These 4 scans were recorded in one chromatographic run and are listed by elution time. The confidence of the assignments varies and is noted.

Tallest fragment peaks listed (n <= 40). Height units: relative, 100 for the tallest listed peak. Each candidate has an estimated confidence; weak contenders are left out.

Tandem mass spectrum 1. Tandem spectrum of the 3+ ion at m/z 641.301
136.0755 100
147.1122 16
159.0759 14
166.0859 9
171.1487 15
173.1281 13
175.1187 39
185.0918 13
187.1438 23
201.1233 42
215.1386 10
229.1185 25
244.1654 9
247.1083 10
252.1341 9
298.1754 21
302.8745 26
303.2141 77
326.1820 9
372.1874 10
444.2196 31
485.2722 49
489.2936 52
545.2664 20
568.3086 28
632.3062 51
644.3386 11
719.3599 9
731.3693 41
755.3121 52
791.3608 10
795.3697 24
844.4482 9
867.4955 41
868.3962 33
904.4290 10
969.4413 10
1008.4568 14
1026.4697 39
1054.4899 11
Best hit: KGADIM[Oxidation]YTGTLDC[Trioxidation]WRK
Confidence: 85%
Other possibilities: n/a
Matched peaks: imm Y (136.0755), y1 (147.1122), internal TG (159.0759), internal TL-CO (187.1438), internal DI-CO (201.1233), internal TL (215.1386), internal DI (229.1185), y2 (303.2141), b4 (372.1874), b5 (485.2722), y3 (489.2936), b6-CH4SO (568.3086), b6 (632.3062), b7-CH4SO (731.3693), y5 (755.3121), b7 (795.3697), y6 (868.3962), y7 (969.4413), y8-H2O (1008.4568), y8 (1026.4697), b10 (1054.4899)

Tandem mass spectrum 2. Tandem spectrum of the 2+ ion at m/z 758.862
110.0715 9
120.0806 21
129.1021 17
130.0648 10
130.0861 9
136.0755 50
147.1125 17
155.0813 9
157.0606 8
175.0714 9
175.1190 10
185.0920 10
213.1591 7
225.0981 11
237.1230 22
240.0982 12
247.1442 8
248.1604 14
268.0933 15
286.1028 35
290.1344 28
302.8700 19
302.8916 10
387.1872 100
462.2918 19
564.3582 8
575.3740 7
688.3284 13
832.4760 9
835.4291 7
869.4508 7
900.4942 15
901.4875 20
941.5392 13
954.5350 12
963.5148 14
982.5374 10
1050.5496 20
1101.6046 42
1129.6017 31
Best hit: DSTYSMSST[Dehydrated]LTLTK
Confidence: 35%
Other possibilities: DSTYSMS[Dehydrated]STLTLTK, 25%; DSTYSMSS[Dehydrated]TLTLTK, 25%
Same sequence; the site is what is uncertain.
Matched peaks (best match): y1-H2O (129.1021), y1-NH3 (130.0861), imm Y (136.0755), y1 (147.1125), a2 (175.0714), y2 (248.1604), b3-H2O (286.1028), y4 (462.2918), y5 (575.3740), y8 (832.4760), y9 (963.5148), y10 (1050.5496)

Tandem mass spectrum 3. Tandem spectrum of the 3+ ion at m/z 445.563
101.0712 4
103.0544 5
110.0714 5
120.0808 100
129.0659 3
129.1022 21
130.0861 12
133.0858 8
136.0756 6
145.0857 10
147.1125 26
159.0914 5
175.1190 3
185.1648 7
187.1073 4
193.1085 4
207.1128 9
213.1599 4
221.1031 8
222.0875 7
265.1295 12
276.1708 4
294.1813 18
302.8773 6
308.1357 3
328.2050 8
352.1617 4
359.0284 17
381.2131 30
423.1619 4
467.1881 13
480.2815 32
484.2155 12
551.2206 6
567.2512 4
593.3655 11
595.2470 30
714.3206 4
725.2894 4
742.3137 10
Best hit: [Delta:H(2)C(2)]-THSDQFLVSFK
Confidence: 85%
Other possibilities: n/a
Matched peaks: imm Q (101.0712), imm H (110.0714), imm F (120.0808), y1-H2O (129.1022), y1-NH3 (130.0861), y1 (147.1125), internal LV-CO (185.1648), internal VS (187.1073), internal LV (213.1599), b2 (265.1295), y2-H2O (276.1708), y2 (294.1813), b3 (352.1617), y3 (381.2131), b4 (467.1881), y4 (480.2815), a5 (567.2512), y5 (593.3655), b5 (595.2470), a6 (714.3206), b6-NH3 (725.2894), b6 (742.3137)

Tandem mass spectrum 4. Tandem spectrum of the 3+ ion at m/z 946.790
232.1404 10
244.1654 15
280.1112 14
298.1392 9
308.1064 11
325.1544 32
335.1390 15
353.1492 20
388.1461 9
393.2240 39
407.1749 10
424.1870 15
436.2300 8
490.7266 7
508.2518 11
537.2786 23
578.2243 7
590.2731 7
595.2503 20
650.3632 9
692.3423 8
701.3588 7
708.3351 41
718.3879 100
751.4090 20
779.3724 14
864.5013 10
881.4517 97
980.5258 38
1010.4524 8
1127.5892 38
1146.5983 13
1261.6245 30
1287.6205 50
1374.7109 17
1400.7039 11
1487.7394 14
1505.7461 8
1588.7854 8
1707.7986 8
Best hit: [Acetyl]-YFAGNLASGGAAGATSLC[Carbamidomethyl]FVYPLDFAR
Confidence: 90%
Other possibilities: n/a
Matched peaks: internal C[Carbamidomethyl]F-CO (280.1112), internal C[Carbamidomethyl]F (308.1064), a2 (325.1544), b2-H2O (335.1390), b2 (353.1492), y3 (393.2240), internal C[Carbamidomethyl]FV (407.1749), b3 (424.1870), y4 (508.2518), b5-NH3 (578.2243), b5 (595.2503), y11-NH3²⁺ (692.3423), y6-NH3 (701.3588), b6 (708.3351), y6 (718.3879), b7 (779.3724), y7 (881.4517), y8 (980.5258), y9 (1127.5892), y10 (1287.6205), y11 (1400.7039), y12 (1487.7394), y13 (1588.7854)

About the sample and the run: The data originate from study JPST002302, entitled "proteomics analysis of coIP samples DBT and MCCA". The sample was sourced from Mus musculus. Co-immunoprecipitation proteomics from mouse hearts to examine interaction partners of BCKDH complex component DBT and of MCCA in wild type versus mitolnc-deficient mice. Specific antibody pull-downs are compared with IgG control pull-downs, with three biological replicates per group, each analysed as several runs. Proteolysis was carried out with trypsin. Run on Q Exactive, fragmented with HCD.